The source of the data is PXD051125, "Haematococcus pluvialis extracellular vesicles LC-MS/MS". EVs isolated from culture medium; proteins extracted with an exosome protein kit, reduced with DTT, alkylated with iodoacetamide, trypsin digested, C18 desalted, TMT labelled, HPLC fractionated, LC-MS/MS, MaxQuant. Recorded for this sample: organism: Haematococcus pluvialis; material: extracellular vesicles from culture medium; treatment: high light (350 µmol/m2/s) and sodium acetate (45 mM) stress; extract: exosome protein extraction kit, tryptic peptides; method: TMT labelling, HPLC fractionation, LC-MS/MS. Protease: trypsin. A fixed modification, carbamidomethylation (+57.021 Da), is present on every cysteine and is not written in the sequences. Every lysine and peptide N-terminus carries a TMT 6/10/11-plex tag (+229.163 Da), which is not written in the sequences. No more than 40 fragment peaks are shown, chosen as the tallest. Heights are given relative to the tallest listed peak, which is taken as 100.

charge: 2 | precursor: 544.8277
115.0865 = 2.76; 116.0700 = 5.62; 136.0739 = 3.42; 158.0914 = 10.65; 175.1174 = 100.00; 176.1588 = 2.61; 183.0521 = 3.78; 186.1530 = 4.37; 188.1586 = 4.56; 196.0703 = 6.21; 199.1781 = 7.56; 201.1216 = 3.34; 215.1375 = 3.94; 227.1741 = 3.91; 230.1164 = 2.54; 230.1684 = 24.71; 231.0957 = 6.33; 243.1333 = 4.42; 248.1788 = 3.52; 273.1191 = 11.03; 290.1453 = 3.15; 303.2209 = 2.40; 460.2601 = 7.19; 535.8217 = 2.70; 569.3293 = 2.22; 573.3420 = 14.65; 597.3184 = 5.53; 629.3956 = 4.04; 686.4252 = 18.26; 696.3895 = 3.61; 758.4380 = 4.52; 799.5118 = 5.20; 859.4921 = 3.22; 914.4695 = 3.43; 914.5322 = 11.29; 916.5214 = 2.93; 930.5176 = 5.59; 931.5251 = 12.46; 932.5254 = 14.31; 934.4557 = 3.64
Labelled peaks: 158.0914: y1-NH3, 175.1174: y1, 199.1781: int(LL-CO), 215.1375: int(EL-CO), 227.1741: int(LL), 230.1684: cleaved tag, 243.1333: int(EL), 273.1191: y2-NH3, 290.1453: y2, 303.2209: a1, 460.2601: b2, 535.8217: parent-H2O(2+), 573.3420: b3, 629.3956: y5, 686.4252: b4, 758.4380: y6, 799.5118: b5, 914.5322: b6
Candidate sequences:
1. TELLIDR (99%)
Mods: only the fixed ones; Formula: C45[13C]4H86N11[15N]O15; Calculated monoisotopic mass: 1087.6440 Da; Precursor mass error: -2.9 ppm; Matched intensity: 69%; Cleavages seen: 6 of 6; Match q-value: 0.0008; Source protein: ethanolamine kinase (HaLaN_15632, A0A699ZAR8); Residues: 56-62; Residues whose order the peaks leave open: none